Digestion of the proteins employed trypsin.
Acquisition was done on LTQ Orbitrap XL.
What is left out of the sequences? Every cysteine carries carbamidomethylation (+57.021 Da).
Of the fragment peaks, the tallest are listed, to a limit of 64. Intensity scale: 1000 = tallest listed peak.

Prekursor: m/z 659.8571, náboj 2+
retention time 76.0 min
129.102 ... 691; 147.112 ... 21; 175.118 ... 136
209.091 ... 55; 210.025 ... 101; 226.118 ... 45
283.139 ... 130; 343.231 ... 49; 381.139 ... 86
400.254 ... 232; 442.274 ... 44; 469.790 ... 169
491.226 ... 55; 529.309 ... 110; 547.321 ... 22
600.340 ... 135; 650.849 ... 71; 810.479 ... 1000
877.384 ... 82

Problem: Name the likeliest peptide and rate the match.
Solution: (pyro)-QPGDKPLASPAVR
Probability: 99%

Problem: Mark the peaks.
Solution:
ion	m/z
y8	810.479
y9 2+	469.790
y1	175.118
y6	600.340
y5	529.309
b4	381.139
precursor-H2O 2+	650.849
b5-H2O	491.226
b2	209.091
y4	442.274

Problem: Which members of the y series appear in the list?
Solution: y1, y4, y5, y6, y8 and y9.